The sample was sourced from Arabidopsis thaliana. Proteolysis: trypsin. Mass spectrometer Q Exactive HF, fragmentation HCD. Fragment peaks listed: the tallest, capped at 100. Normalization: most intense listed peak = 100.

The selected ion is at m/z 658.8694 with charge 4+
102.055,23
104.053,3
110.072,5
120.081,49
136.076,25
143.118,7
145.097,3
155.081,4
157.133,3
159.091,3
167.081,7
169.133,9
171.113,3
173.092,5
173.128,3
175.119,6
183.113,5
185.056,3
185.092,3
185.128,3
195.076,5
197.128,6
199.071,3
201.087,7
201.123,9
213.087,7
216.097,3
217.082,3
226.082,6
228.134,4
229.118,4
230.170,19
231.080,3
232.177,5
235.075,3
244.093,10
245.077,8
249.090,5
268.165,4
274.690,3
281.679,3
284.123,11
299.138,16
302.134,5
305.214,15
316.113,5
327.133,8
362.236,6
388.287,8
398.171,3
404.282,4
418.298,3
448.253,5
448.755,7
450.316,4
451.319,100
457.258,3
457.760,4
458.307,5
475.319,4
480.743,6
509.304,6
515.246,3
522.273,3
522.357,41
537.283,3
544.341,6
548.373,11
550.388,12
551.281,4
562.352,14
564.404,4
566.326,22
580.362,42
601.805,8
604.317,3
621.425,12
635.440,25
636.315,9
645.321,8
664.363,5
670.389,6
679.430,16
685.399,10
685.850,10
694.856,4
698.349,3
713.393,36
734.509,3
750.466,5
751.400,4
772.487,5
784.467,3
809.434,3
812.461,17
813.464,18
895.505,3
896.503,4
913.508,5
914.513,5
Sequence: [TMTpro]-EM[Oxidation]LEHLESVLANEPVAVK[TMTpro] (99%)
Mods: a TMTpro tag on the N-terminus, oxidation on M2 and a TMTpro tag on K18; Molecular formula: C104[13C]14H196N24[15N]4O36S; Calculated monoisotopic mass: 2631.4439 Da; Precursor error: +1.7 ppm; Backbone bonds with an ion: 9 of 17; From protein: Probable alpha,alpha-trehalose-phosphate synthase [UDP-forming] 7 (TPS7, Q9LMI0); Location: 720-737; Organism: Arabidopsis thaliana; Measured neutral mass: 2631.448 Da; Order not shown by the fragments: E1-H5, A11-V15
Peak annotations: y1 (451.319), y2 (550.388), y3 (621.425), b5++ (480.743), b6++ (537.283), b7++ (601.805), b8++ (645.321), b9++ (694.856), b10++ (751.400), b8-H2O++ (636.315), b9-H2O++ (685.850), internal-PVA (268.165), imm. E (102.055), imm. M (104.053), imm. H (110.072), intact tag (305.214)
Another precursor seems to contribute: [TMTpro]-GFGFVTM[Oxidation]SSVDEAETAVEK[TMTpro] (4+, m/z 657.84): b2 (509.304), b3 (566.326), y2 (580.362), y3 (679.430), b4 (713.393), y4 (750.466), b5 (812.461), b6 (913.508)